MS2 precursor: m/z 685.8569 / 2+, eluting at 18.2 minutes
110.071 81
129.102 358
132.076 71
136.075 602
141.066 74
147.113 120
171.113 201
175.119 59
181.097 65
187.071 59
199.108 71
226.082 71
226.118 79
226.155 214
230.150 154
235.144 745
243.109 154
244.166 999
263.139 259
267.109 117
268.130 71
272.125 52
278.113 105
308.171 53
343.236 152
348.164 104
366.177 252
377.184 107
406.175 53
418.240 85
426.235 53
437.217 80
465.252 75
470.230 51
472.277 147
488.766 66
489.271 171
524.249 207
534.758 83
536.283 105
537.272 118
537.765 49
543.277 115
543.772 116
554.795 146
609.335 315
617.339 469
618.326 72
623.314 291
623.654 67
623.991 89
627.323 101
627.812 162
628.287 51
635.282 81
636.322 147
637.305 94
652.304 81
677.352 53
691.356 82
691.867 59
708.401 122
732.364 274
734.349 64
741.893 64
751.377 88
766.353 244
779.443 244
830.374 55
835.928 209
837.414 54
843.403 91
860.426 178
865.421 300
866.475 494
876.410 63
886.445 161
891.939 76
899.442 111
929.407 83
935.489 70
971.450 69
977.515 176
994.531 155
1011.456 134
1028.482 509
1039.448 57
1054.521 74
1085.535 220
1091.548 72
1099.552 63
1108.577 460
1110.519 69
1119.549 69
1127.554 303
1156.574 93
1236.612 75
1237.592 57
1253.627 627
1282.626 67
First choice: VYNQSAVHEVPK - confident, 99%
PTMs: none | Calculated monoisotopic mass: 1369.6990 Da | Error: +0.2 ppm | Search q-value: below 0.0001 | From protein: Alveolin domain containing intermediate filament IMC10 (ALV12, A0A125YHT9) | Position in protein: 70-81 | Neutral mass: 1369.699 Da | Residues whose order the peaks leave open: none
Peak labels:
110.07  immonium H
129.10  y1-H2O
136.08  immonium Y
147.11  y1
171.11  int AV
226.16  y2-H2O
235.14  a2
243.11  int NQ
244.17  y2
263.14  b2
267.11  int HE
278.11  int YN
308.17  int AVH
343.24  y3
366.18  int VHE
377.18  b3
406.18  int YNQ
437.22  int AVHE
472.28  y4
488.77  y9-H2O++
554.80  y10++
609.34  y5
627.32  y11-H2O++
627.81  y11-NH3++
636.32  y11++
677.35  p-NH3++
708.40  y6
779.44  y7
866.48  y8
899.44  b8
977.52  y9-NH3
994.53  y9
1011.46  b9-NH3
1028.48  b9
1091.55  y10-NH3
1099.55  a10
1108.58  y10
1110.52  b10-NH3
1127.55  b10
1253.63  y11-H2O

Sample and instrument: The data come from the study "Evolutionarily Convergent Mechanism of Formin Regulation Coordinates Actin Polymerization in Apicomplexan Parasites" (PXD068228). The biological source of the sample is Toxoplasma gondii ME49. The digestion used trypsin. Instrument for these spectra: Orbitrap Eclipse.